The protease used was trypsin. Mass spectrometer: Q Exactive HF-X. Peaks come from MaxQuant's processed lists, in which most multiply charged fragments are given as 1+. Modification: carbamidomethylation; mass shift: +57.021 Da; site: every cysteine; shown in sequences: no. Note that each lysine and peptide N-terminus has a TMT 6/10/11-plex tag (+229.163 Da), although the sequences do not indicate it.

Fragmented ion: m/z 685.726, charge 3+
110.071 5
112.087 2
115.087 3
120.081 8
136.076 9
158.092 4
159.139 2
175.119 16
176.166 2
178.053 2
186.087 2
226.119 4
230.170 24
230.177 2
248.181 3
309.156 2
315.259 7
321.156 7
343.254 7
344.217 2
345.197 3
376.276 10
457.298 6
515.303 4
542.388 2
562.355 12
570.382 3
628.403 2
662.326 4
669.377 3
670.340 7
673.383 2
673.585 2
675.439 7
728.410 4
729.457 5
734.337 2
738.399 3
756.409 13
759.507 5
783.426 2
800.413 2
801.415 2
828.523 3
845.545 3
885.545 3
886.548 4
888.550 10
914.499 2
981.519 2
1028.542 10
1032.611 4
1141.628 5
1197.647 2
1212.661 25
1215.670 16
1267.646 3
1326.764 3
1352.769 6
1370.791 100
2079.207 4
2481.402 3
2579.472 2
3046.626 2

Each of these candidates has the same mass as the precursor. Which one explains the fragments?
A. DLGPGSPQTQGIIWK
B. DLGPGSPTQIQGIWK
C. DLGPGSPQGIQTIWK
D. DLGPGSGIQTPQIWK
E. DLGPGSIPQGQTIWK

A
Per candidate, the matched b and y ions number 10 for A, 7 for B, 8 for C, 7 for D and 7 for E.

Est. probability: 99%
Labelled peaks: 376.276 y1; 562.355 y2; 675.439 y3; 845.545 y5; 345.197 b1; 515.303 b3; 669.377 b5; 756.409 b6; 981.519 b8; 1267.646 b11; 828.523 y5-NH3; 738.399 b6-H2O; 728.410 a6; 230.170 whole tag